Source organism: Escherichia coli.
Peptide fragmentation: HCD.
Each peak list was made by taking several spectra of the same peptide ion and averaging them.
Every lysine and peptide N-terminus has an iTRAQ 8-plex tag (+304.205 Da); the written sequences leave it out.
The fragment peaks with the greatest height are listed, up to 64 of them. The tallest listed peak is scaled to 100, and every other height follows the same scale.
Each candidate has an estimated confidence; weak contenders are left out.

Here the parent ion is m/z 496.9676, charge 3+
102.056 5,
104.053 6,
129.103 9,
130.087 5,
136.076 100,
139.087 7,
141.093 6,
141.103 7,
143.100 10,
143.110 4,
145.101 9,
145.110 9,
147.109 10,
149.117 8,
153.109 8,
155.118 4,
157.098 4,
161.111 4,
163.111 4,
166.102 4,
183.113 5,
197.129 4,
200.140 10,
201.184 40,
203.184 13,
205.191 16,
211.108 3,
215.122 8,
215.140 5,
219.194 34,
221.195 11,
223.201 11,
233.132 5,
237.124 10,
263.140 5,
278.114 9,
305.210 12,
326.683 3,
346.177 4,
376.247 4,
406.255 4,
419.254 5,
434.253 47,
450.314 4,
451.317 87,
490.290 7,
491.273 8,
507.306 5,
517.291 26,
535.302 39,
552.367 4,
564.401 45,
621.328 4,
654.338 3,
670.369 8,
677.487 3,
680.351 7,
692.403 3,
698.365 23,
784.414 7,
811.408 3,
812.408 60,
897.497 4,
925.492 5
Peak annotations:
* 451.317 = y1 +K
* 564.401 = y2 +L
* 677.487 = y3 +I
* 434.253 = b1 +E
* 535.302 = b2 +T
* 698.365 = b3 +Y
* 812.408 = b4 +N
* 925.492 = b5 +I
* 517.291 = b2-H2O
* 680.351 = b3-H2O
* 406.255 = a1
* 507.306 = a2
* 670.369 = a3
* 784.414 = a4
* 897.497 = a5
* 278.114 = internal YN
* 102.056 = immonium E
* 136.076 = immonium Y
* 305.210 = tag ion
Plausible peptides:
1) ETYNILK, confident
Chemical formula: C54[13C]14H113N15[15N]2O19
Backbone bonds with an ion: 6 of 6